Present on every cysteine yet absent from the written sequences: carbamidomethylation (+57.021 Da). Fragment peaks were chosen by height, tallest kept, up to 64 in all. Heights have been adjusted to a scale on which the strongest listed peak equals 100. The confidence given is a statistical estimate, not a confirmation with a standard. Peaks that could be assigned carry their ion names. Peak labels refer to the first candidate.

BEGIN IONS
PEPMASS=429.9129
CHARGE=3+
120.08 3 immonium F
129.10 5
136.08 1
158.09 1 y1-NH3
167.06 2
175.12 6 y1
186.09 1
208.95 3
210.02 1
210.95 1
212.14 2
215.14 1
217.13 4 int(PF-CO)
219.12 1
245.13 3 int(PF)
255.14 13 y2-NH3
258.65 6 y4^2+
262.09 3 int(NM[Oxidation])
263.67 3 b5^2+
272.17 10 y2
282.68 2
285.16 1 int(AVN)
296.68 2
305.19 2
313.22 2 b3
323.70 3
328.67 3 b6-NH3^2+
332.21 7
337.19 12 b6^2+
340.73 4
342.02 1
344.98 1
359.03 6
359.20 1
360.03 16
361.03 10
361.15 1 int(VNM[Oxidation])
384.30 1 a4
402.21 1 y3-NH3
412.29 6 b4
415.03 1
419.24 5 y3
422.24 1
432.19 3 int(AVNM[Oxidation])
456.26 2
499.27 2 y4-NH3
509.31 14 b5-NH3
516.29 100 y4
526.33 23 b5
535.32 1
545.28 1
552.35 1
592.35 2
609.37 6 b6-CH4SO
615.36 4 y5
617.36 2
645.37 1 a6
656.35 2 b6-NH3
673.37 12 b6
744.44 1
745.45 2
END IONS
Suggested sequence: KLAVNM[Oxidation]VPFPR
Reliability: secure, 99%
Theoretical neutral mass: 1286.7169 Da; Precursor mass error: -0.0 ppm; Matched intensity: 74%; Bonds covered: 8 of 10; Order taken from the database: K1-A3

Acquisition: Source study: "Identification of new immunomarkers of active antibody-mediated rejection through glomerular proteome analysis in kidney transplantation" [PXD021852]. The sample was prepared from Homo sapiens. Recorded for this sample: material: laser-microdissected glomeruli from FFPE kidney allograft biopsy. The proteins had been digested by trypsin. Measurements were performed with Orbitrap Fusion Lumos as the instrument.